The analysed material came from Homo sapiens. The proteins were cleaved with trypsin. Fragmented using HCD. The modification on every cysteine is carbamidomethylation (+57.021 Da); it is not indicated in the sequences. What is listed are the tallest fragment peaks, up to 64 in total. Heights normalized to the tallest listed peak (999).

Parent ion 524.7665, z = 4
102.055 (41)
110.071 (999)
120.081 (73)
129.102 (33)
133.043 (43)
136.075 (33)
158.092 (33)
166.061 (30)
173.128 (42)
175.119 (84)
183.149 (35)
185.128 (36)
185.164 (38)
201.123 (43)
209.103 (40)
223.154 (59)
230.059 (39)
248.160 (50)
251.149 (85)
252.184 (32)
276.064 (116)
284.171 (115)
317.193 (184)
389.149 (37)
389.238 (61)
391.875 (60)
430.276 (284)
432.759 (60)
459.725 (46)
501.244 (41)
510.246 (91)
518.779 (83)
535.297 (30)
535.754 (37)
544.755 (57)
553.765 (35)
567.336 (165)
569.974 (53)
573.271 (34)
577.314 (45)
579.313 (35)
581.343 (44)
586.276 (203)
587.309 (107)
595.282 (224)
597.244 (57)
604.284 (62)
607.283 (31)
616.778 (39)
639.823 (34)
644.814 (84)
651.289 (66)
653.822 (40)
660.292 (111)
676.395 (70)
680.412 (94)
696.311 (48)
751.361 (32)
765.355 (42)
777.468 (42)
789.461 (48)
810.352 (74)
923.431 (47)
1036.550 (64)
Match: CDLHAVNIHGDSPLHIAAR - very strong, 99%
Modifications: only the fixed ones; Monoisotopic mass: 2095.0381 Da; Explained intensity: 65%; Bond coverage: 14 of 18; Protein: Histone-lysine N-methyltransferase EHMT1 (EHMT1, Q9H9B1); Protein's organism: Homo sapiens; Order not shown by the fragments: C1-D2, H4-A5, G10-D11
Fragment ions:
102.055 (41) (n/a)
110.071 (999) (imm. H)
120.081 (73) (n/a)
129.102 (33) (n/a)
133.043 (43) (a1)
136.075 (33) (n/a)
158.092 (33) (y1-17)
166.061 (30) (n/a)
173.128 (42) (n/a)
175.119 (84) (y1)
183.149 (35) (n/a)
185.128 (36) (int(IA))
185.164 (38) (n/a)
201.123 (43) (n/a)
209.103 (40) (int(HA))
223.154 (59) (int(LH-28))
230.059 (39) (n/a)
248.160 (50) (n/a)
251.149 (85) (int(LH))
252.184 (32) (n/a)
276.064 (116) (b2)
284.171 (115) (y5^2)
317.193 (184) (y3)
389.149 (37) (b3)
389.238 (61) (y7^2)
391.875 (60) (y11^3)
430.276 (284) (y4)
432.759 (60) (y8^2)
459.725 (46) (n/a)
501.244 (41) (n/a)
510.246 (91) (n/a)
518.779 (83) (y10^2)
535.297 (30) (n/a)
535.754 (37) (n/a)
544.755 (57) (n/a)
553.765 (35) (n/a)
567.336 (165) (y5)
569.974 (53) (y16^3)
573.271 (34) (n/a)
577.314 (45) (n/a)
579.313 (35) (n/a)
581.343 (44) (n/a)
586.276 (203) (n/a)
587.309 (107) (y11^2)
595.282 (224) (n/a)
597.244 (57) (b5)
604.284 (62) (n/a)
607.283 (31) (n/a)
616.778 (39) (b11^2)
639.823 (34) (n/a)
644.814 (84) (n/a)
651.289 (66) (b12-18^2)
653.822 (40) (n/a)
660.292 (111) (b12^2)
676.395 (70) (n/a)
680.412 (94) (y6)
696.311 (48) (b6)
751.361 (32) (n/a)
765.355 (42) (b14^2)
777.468 (42) (y7)
789.461 (48) (n/a)
810.352 (74) (b7)
923.431 (47) (b8)
1036.550 (64) (y10)